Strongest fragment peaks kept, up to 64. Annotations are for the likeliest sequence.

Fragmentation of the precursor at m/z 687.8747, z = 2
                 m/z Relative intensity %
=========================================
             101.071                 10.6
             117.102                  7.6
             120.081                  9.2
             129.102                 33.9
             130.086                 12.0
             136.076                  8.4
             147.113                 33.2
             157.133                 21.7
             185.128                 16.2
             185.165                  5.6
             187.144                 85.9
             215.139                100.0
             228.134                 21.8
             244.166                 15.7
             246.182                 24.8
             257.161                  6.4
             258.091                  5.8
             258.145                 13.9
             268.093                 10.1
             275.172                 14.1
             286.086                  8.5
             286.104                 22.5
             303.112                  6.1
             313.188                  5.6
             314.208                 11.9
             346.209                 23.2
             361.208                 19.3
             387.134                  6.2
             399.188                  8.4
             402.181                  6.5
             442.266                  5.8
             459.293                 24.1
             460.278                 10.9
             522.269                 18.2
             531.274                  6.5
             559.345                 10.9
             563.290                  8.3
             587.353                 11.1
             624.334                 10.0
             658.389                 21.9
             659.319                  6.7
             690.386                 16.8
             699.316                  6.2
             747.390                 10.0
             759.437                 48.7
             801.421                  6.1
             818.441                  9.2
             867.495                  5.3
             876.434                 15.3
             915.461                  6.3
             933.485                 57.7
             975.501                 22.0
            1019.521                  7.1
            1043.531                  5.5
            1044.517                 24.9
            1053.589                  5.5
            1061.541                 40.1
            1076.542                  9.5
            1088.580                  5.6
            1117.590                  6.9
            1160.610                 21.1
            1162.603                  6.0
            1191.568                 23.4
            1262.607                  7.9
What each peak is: no ion series assigned
Best match: unassigned
Measured neutral mass: 1373.735 Da

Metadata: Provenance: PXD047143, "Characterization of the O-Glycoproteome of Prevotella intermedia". Species: Prevotella intermedia ATCC 25611 = DSM 20706. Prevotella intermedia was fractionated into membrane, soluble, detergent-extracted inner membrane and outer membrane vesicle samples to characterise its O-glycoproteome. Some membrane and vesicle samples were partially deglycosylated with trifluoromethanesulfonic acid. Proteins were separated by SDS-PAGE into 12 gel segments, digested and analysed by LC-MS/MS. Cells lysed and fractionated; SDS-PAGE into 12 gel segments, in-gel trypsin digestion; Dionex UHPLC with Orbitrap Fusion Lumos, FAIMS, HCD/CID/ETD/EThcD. Recorded for this sample: strain: ATCC 25611. Protease used: trypsin. Mass spectrometer: Orbitrap Fusion Lumos.